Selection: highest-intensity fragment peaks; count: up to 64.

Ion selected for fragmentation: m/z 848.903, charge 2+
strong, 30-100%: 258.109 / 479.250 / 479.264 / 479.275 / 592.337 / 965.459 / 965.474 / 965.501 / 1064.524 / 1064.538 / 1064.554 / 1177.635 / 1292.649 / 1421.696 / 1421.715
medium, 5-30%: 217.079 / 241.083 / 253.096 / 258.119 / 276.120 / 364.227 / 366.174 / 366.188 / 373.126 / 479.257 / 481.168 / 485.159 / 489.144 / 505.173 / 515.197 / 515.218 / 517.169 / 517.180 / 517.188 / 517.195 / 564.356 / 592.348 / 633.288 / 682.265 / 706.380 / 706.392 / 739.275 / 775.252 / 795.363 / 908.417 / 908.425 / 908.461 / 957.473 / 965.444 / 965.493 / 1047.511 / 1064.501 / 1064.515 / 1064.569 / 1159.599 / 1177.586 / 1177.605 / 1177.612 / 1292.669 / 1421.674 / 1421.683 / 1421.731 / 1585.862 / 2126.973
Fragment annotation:
* 1064.538 = b10
* 479.264 = b4
* 258.109 = y2-H2O
* 1292.649 = b12
* 965.474 = b9
* 1421.696 = b13
* 276.120 = y2
* 564.356 = a5
* 706.392 = b6
* 1047.511 = b10-NH3
* 592.348 = b5
* 1177.612 = b11
* 908.461 = b8
* 366.174 = internal-LHD
* 1159.599 = b11-H2O
First choice: ILHDINSDGVLDEQE
Match confidence: 0.99
PTMs: none
Molecular formula: C71H113N19O29
Backbone bonds with an ion: 9 of 14
Source protein: Nucleobindin-1 (NUCB1, Q02818)
Position in protein: 250-264
Protein's organism: Homo sapiens
Precursor neutral mass: 1695.791 Da
Order taken from the database: I1-D4, S7-D8, Q14-E15

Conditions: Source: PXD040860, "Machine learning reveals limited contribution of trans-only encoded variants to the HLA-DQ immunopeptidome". This sample is of Homo sapiens origin. Sample details: run type: fraction series; strain: IHW09093; material: HLA-homozygous B lymphoblastoid cells; medium: RPMI with 15% fetal bovine serum and sodium pyruvate; extract: HLA-DQ-bound peptides (SPVL3 antibody affinity eluate); fraction: RP-HPLC fraction 21. The samples were not digested with a protease. The spectra were recorded on TripleTOF 5600.